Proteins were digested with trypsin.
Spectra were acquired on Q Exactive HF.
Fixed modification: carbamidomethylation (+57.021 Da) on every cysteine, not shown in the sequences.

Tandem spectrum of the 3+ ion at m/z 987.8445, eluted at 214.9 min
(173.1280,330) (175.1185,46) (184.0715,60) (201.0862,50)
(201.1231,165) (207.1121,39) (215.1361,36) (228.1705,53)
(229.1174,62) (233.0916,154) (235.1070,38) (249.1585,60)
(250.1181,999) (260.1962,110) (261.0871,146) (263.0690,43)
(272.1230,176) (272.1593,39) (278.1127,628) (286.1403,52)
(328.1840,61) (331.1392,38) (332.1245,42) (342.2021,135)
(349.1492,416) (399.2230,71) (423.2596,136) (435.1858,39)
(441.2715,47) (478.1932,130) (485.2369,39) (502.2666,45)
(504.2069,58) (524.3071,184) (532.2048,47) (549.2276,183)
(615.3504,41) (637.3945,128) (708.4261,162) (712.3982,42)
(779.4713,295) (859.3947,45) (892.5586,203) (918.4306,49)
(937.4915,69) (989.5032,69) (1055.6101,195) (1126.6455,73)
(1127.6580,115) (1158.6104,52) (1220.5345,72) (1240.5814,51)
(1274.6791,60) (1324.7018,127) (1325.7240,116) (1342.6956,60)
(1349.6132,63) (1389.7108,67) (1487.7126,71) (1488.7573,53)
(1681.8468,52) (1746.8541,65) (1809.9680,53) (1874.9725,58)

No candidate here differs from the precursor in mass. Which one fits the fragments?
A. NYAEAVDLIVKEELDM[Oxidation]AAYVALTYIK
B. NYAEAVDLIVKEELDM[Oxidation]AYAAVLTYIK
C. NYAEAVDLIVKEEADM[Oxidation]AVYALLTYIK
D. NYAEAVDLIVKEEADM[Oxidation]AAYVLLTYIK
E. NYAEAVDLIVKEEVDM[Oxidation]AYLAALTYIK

Answer: E
b and y ions that find a matching peak: 12 for A, 11 for B, 11 for C, 11 for D and 17 for E.

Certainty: 0.99
Identified fragments:
- internal AE, 201.0862
- internal DL-28, 201.1231
- internal YA-28, 207.1121
- internal VK, 228.1705
- internal DL, 229.1174
- internal YA, 235.1070
- a(2), 250.1181
- y(2), 260.1962
- b(2)-17, 261.0871
- internal DM[Oxidation], 263.0690
- internal AEA, 272.1230
- b(2), 278.1127
- internal AVD, 286.1403
- internal VDL, 328.1840
- b(3)-18, 331.1392
- b(3)-17, 332.1245
- internal DLI, 342.2021
- b(3), 349.1492
- internal AVDL, 399.2230
- y(3), 423.2596
- internal YAEA, 435.1858
- internal VDLI, 441.2715
- b(4), 478.1932
- y(4), 524.3071
- b(5)-17, 532.2048
- b(5), 549.2276
- y(5), 637.3945
- y(6), 708.4261
- y(7), 779.4713
- y(8), 892.5586
- b(16)^2+, 918.4306
- y(16)^2+, 937.4915
- b(9), 989.5032
- y(9), 1055.6101
- y(10), 1126.6455
- y(24)^2+, 1342.6956
- y(16)-64, 1809.9680